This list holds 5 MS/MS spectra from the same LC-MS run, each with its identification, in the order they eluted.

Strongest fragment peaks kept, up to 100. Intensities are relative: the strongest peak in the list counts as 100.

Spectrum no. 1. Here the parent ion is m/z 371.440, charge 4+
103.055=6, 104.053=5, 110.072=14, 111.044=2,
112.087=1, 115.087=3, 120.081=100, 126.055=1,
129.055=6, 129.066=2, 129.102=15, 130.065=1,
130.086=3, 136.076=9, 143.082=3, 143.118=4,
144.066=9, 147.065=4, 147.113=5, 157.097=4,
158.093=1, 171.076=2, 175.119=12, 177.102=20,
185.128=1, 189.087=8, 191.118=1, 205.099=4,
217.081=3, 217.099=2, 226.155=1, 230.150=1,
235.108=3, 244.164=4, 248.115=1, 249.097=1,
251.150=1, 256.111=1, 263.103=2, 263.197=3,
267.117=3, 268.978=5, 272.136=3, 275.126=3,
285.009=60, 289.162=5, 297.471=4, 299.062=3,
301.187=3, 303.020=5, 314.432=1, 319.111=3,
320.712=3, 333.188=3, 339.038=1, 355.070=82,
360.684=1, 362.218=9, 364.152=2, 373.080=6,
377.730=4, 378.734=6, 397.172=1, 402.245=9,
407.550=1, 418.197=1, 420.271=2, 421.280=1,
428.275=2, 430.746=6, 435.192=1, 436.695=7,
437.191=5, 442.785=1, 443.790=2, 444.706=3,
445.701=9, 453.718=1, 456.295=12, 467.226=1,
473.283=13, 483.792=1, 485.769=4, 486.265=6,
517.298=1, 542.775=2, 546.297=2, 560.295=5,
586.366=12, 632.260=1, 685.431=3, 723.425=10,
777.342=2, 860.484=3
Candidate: FDTMQHHLALNR [good]
Mods: none
Formula: C64H99N21O18S
Theoretical neutral mass: 1481.7198 Da
Share of listed intensity explained: 36%
Cleavages seen: 9 of 11
Matched peaks: 104.053 imm M | 110.072 imm H | 112.087 imm R-NH3 | 120.081 imm F | 158.093 y1-NH3 | 175.119 y1 | 235.108 a2 | 263.103 b2 | 272.136 y2-NH3 | 289.162 y2 | 362.218 y6²⁺ | 364.152 b3 | 402.245 y3 | 407.550 y10³⁺ | 430.746 y7²⁺ | 473.283 y4 | 486.265 y8-NH3²⁺ | 560.295 y9²⁺ | 586.366 y5 | 723.425 y6 | 860.484 y7

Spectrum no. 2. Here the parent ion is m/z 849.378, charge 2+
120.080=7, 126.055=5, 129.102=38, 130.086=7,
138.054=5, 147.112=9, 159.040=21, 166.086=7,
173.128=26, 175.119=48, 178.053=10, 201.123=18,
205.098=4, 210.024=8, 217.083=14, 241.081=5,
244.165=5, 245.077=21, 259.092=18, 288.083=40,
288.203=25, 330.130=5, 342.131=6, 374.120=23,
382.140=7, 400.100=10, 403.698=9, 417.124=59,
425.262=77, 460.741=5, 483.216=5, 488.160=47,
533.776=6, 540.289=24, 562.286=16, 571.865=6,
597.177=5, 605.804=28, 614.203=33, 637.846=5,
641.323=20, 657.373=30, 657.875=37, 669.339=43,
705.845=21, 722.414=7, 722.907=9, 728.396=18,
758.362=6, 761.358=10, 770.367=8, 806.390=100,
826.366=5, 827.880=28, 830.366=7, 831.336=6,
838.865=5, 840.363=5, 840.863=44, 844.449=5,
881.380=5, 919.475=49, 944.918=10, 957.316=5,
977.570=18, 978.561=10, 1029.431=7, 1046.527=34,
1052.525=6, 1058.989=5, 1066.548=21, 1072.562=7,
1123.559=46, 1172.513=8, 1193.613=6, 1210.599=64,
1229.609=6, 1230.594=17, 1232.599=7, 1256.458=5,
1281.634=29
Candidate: [Carbamyl]-DEEASGFIHEDHLR [firm]
Mods: carbamylation on the N-terminus
Formula: C71H104N22O27
Theoretical neutral mass: 1696.7441 Da
Share of listed intensity explained: 64%
Cleavages seen: 13 of 13
Matched peaks: 120.080 imm F | 159.040 b1 | 175.119 y1 | 205.098 internal GF | 217.083 internal ED-CO | 241.081 internal EE-H2O | 245.077 internal ED | 259.092 internal EE | 288.083 b2 | 288.203 y2 | 330.130 internal EEA | 417.124 b3 | 425.262 y3 | 488.160 b4 | 533.776 y8²⁺ | 540.289 y4 | 562.286 y9²⁺ | 605.804 y10²⁺ | 614.203 b6-H2O | 641.323 y11²⁺ | 669.339 y5 | 705.845 y12²⁺ | 761.358 y13-H2O²⁺ | 770.367 y13²⁺ | 806.390 y6 | 840.363 p-H2O²⁺ | 840.863 p-NH3²⁺ | 919.475 y7 | 1029.431 b9 | 1066.548 y8 | 1123.559 y9 | 1210.599 y10 | 1281.634 y11

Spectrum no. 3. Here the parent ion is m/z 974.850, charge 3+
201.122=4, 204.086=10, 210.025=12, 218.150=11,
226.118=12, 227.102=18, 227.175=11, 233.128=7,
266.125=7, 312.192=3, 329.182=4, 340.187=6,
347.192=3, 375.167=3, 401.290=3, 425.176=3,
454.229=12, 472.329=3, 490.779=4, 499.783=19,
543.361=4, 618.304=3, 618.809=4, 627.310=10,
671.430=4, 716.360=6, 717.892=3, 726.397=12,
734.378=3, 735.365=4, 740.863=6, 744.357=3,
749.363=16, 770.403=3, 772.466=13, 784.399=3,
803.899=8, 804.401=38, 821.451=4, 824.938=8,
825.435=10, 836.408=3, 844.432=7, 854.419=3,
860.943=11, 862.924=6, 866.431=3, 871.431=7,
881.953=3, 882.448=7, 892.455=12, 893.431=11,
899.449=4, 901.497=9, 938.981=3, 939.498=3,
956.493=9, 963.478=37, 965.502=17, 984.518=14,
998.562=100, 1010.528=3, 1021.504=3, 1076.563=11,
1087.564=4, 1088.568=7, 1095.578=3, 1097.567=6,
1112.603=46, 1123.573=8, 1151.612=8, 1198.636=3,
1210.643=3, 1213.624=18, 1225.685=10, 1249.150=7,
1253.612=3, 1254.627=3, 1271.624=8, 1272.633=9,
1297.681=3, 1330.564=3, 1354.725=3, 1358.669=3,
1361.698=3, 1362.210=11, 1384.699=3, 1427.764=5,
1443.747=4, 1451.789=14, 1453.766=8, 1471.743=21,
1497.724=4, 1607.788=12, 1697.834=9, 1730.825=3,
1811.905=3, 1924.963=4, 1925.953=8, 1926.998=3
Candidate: LSPQTSERPTLSSSPEINPETQAALIR [good]
Mods: none
Formula: C124H208N36O45
Theoretical neutral mass: 2921.5094 Da
Share of listed intensity explained: 41%
Cleavages seen: 20 of 26
Matched peaks: 201.122 b2 | 312.192 internal PTL | 340.187 internal PEI | 401.290 y3 | 454.229 internal PEIN | 472.329 y4 | 490.779 y9-H2O²⁺ | 499.783 y9²⁺ | 543.361 y5 | 671.430 y6 | 717.892 y13-NH3²⁺ | 726.397 y13²⁺ | 772.466 y7 | 882.448 b8-NH3 | 899.449 b8 | 901.497 y8 | 998.562 y9 | 1095.578 y10-NH3 | 1097.567 b10 | 1112.603 y10 | 1198.636 y22²⁺ | 1210.643 b11 | 1225.685 y11 | 1249.150 y23²⁺ | 1297.681 b12 | 1354.725 y12 | 1361.698 y25²⁺ | 1384.699 b13 | 1443.747 a14 | 1451.789 y13 | 1471.743 b14 | 1697.834 b16 | 1924.963 b18 | 1925.953 b18+i | 1926.998 y18

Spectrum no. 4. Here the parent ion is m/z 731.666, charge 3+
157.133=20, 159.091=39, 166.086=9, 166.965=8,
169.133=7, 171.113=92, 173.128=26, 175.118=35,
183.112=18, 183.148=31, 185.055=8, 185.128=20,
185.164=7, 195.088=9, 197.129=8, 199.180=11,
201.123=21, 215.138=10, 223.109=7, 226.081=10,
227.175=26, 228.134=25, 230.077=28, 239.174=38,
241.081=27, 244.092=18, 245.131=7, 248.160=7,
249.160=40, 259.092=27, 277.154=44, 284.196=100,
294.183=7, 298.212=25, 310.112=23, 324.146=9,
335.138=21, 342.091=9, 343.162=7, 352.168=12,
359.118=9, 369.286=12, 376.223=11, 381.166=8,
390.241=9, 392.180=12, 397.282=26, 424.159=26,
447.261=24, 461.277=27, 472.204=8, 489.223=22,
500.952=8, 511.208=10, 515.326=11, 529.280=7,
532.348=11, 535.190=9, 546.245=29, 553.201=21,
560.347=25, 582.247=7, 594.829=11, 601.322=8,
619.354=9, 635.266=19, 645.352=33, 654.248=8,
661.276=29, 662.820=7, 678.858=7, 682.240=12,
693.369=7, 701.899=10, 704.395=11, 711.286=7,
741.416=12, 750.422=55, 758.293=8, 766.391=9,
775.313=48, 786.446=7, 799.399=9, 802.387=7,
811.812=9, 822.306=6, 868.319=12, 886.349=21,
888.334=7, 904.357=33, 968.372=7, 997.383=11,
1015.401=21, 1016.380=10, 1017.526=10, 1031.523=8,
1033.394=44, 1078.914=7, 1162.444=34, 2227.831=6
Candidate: VALLYLDNEEEENDGHWF [firm]
Mods: none
Formula: C99H137N23O34
Theoretical neutral mass: 2191.9698 Da
Share of listed intensity explained: 44%
Cleavages seen: 13 of 17
Matched peaks: 159.091 imm W | 166.086 y1 | 171.113 b2 | 284.196 b3 | 298.212 internal ALL | 310.112 internal DGH | 343.162 internal LDN | 352.168 y2 | 359.118 internal DNE | 369.286 a4 | 381.166 internal GHW | 390.241 internal LLY | 392.180 internal YLD | 397.282 b4 | 424.159 internal NDGH | 461.277 internal ALLY | 472.204 internal LDNE | 489.223 y3 | 532.348 a5 | 546.245 y4 | 560.347 b5 | 661.276 y5 | 758.293 y6-NH3 | 775.313 y6 | 886.349 y7-H2O | 904.357 y7 | 1015.401 y8-H2O | 1016.380 y8-NH3 | 1031.523 b9 | 1033.394 y8 | 1162.444 y9

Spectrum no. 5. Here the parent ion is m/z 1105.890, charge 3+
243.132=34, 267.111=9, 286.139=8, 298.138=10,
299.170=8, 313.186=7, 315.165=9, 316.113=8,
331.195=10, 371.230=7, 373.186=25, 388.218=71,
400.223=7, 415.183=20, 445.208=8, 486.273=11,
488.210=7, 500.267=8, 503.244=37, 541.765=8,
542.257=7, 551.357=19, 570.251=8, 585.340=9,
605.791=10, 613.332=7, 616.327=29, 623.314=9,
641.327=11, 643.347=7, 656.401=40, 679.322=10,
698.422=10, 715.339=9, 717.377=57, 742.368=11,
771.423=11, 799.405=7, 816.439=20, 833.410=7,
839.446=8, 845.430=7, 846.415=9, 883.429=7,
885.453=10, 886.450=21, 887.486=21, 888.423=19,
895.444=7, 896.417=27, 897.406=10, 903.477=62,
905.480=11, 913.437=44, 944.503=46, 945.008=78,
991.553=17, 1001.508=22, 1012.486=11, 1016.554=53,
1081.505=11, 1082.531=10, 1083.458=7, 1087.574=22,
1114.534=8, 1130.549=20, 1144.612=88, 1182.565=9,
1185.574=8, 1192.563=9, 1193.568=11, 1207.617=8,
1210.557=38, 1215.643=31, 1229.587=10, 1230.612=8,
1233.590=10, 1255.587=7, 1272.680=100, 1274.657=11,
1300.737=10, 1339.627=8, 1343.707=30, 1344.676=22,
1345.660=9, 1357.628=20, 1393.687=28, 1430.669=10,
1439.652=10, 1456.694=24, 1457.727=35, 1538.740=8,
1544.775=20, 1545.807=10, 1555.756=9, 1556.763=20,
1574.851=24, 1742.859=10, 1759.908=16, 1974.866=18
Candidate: GAGLEGGVTGNPAEFVVNTSNAGAGALSVTIDGPSK isolated at M+1 [good]
Mods: none
Formula: C141H228N40O52
Theoretical neutral mass: 3313.6426 Da
Share of listed intensity explained: 60%
Cleavages seen: 26 of 35
Matched peaks: 243.132 internal LE | 286.139 internal IDG | 298.138 internal PAE | 299.170 b4 | 313.186 y3-H2O | 315.165 internal VNT | 331.195 y3 | 388.218 y4 | 445.208 internal PAEF | 500.267 y10-NH3²⁺ | 503.244 y5 | 542.257 b7 | 616.327 y6 | 623.314 b8-H2O | 641.327 b8 | 717.377 y7 | 742.368 b9 | 799.405 b10 | 816.439 y8 | 885.453 y9-H2O | 886.450 y9-NH3 | 895.444 b11-H2O | 896.417 b11-NH3 | 903.477 y9 | 913.437 b11 | 1016.554 y10 | 1081.505 b13 | 1087.574 y11 | 1144.612 y12 | 1182.565 a14 | 1192.563 b14-H2O | 1193.568 b14-H2O+i | 1210.557 b14 | 1215.643 y13 | 1272.680 y14 | 1339.627 b15-H2O | 1343.707 y15 | 1357.628 b15 | 1439.652 b16-NH3 | 1456.694 b16 | 1457.727 y16 | 1538.740 b17-NH3 | 1544.775 y17 | 1555.756 b17 | 1556.763 y33-NH3²⁺ | 1742.859 y19-NH3 | 1759.908 y19

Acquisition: The biological source of the sample is Homo sapiens. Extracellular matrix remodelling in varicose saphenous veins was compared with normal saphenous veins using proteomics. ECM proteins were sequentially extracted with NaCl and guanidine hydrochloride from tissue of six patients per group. Fragmented using HCD.